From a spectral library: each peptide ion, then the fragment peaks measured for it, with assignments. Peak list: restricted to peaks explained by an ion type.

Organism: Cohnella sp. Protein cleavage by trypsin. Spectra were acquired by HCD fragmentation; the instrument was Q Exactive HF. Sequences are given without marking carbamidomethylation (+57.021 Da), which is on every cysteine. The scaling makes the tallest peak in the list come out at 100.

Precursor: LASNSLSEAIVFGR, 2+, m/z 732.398
878.473 = 100 "y8" / 120.081 = 43 "Imm-F" / 185.129 = 39 "b2" / 991.562 = 36 "y9" / 175.120 = 35 "y1" / 157.134 = 34 "a2" / 102.056 = 31 "Imm-E" / 1078.597 = 30 "y10" / 478.279 = 29 "y4" / 791.441 = 28 "y7"
662.403 = 26 "y6" / 379.208 = 24 "y3" / 1279.656 = 20 "y12" / 723.878 = 16 "prec-NH3++" / 202.083 = 16 "internal SN" / 232.141 = 15 "y2" / 591.360 = 15 "y5" / 473.244 = 15 "b5" / 201.125 = 14 "internal SL" / 271.103 = 11 "internal SNS-H2O"
289.116 = 10 "internal SNS" / 1192.615 = 10 "y11" / 183.113 = 9 "internal SL-H2O" / 173.130 = 9 "internal SL-CO" / 455.226 = 9 "b5-H2O"
Confidence in the match: very high, 99%

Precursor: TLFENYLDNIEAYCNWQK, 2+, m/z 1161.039
1098.470 = 100 "y8" / 969.425 = 74 "y7" / 1440.620 = 71 "y11" / 735.326 = 69 "y5" / 215.140 = 62 "b2" / 898.382 = 54 "y6" / 1553.707 = 54 "y12" / 1325.580 = 42 "y10" / 187.145 = 37 "a2" / 391.163 = 37 "internal FEN"
751.330 = 32 "b6-NH3" / 120.081 = 32 "Imm-F" / 575.294 = 31 "y4" / 768.358 = 30 "b6" / 461.253 = 29 "y3" / 362.208 = 28 "b3" / 277.119 = 27 "internal FE" / 750.343 = 25 "b6-H2O" / 1211.539 = 25 "y9" / 588.269 = 19 "b5-NH3"
136.076 = 18 "Imm-Y" / 1223.589 = 18 "b10" / 275.172 = 17 "y2" / 1081.449 = 14 "y8-NH3" / 130.086 = 13 "y1-NH3" / 605.288 = 13 "b5" / 258.147 = 13 "y2-NH3" / 554.229 = 12 "internal FENY" / 491.253 = 11 "b4" / 147.113 = 11 "y1"
159.092 = 9 "Imm-W" / 473.238 = 9 "b4-H2O" / 129.103 = 8 "y1-H2O"
Confidence in the match: very high, 99%

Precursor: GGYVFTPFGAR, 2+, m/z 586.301
136.076 = 100 "Imm-Y" / 795.416 = 93 "y7" / 278.114 = 62 "b3" / 547.300 = 45 "y5" / 648.346 = 38 "y6" / 120.081 = 25 "Imm-F" / 894.484 = 20 "y8" / 175.120 = 15 "y1" / 349.188 = 14 "a4" / 377.183 = 10 "b4"
777.405 = 9 "y7-H2O" / 250.119 = 5 "a3" / 389.210 = 5 "y7-H2O++" / 247.143 = 4 "internal VF" / 101.071 = 4 "internal GA-CO" / 129.066 = 4 "internal GA" / 274.154 = 4 "y5++" / 219.149 = 3 "internal VF-CO" / 577.293 = 3 "prec-H2O++"
Confidence in the match: very high, 99%

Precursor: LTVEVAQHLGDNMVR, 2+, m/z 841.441
1140.554 = 100 "y10" / 941.464 = 91 "y8" / 691.318 = 73 "y6" / 804.403 = 64 "y7" / 1259.639 = 57 "b12-H2O" / 1069.527 = 54 "y9" / 229.118 = 46 "internal VE" / 443.251 = 45 "b4" / 1239.626 = 41 "y11" / 201.124 = 40 "internal TV"
519.274 = 39 "y4" / 175.120 = 38 "y1" / 734.371 = 34 "y13++" / 620.313 = 32 "y11++" / 832.418 = 31 "prec-H2O++" / 296.198 = 29 "b3-H2O" / 684.838 = 27 "y12++" / 785.404 = 21 "y14++ isotope" / 215.140 = 21 "b2" / 1368.662 = 21 "y12"
991.562 = 19 "b9" / 328.187 = 19 "internal VEV" / 784.903 = 18 "y14++" / 187.145 = 18 "a2" / 595.341 = 17 "b6-H2O" / 878.465 = 17 "b8" / 613.360 = 15 "b6" / 471.231 = 15 "y8++" / 415.254 = 14 "a4" / 197.129 = 14 "b2-H2O"
524.315 = 13 "b5-H2O"
Confidence in the match: very high, 99%